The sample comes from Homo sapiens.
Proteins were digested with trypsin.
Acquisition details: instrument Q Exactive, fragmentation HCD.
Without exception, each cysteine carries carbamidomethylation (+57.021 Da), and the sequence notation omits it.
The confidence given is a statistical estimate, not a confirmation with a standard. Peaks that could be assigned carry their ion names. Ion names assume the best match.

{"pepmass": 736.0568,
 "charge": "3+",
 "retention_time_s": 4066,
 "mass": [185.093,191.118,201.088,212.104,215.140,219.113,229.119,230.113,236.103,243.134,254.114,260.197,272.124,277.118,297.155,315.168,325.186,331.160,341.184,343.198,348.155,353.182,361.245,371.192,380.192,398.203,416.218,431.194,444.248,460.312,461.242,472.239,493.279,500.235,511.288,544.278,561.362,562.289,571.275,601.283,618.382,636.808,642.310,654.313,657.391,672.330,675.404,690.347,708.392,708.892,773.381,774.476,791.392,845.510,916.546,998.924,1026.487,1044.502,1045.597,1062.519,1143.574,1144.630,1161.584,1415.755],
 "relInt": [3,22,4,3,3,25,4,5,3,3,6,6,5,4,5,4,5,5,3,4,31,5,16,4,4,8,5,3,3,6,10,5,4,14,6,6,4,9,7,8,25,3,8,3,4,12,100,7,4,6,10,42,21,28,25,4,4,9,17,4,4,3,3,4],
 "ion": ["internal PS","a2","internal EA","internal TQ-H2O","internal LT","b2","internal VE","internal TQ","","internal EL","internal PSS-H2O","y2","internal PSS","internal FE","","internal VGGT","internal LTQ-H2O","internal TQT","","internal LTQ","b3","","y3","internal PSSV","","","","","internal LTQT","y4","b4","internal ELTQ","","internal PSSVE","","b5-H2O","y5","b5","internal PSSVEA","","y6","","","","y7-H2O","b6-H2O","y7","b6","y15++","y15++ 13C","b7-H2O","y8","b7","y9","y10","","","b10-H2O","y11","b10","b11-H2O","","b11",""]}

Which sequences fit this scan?
AFELTQTPSSVEAAVGGTVTIK
Confidence in the match: almost certain, 99%
Other contenders: -

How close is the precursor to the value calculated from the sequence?
The theoretical value, m/z 736.0582, yields a relative error of -2.0 ppm.

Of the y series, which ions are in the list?
y2, y3, y4, y5, y6, y7, y8, y9, y10, y11 and y15.